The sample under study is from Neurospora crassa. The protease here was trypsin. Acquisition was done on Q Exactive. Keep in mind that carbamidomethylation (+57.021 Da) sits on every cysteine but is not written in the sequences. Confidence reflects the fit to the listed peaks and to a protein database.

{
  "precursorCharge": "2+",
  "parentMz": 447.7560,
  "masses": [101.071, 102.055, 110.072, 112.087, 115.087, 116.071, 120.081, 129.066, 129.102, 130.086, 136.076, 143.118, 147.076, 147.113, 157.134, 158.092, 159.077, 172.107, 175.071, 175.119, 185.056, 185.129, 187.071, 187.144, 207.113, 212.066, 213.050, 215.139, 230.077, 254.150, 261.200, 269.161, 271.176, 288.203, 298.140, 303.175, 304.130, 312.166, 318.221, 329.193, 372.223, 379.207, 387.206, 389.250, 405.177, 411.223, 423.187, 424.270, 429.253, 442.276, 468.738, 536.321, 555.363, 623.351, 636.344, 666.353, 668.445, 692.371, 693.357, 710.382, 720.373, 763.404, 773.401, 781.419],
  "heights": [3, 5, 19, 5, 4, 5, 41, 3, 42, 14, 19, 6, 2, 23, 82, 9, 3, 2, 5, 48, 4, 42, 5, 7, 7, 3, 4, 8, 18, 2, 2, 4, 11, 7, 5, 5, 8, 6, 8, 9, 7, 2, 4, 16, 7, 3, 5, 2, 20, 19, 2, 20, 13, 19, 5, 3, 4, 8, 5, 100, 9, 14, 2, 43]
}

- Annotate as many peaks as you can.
  710.382: y6 | 157.134: a2 | 175.119: y1 | 781.419: y7 | 185.129: b2 | 120.081: imm F | 536.321: y4 | 623.351: y5 | 389.250: y3 | 763.404: y7-H2O | 271.176: y2-NH3 | 158.092: y1-NH3 | 215.139: internal-TL | 692.371: y6-H2O | 372.223: y3-NH3 | 288.203: y2 | 187.144: internal-TL-CO | 112.087: imm R-NH3 | 423.187: internal-SSFT | 693.357: y6-NH3 | 175.071: internal-SS | 303.175: y5-H2O(2+) | 159.077: internal-AS | 147.076: internal-SS-CO | 254.150: b3-H2O

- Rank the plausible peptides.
  #1 LASSFTLR (prob. 99%)

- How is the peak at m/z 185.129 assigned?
  The ion b2 gives the peak at m/z 185.129; it corresponds to the first 2 residues (LA), charge 1+.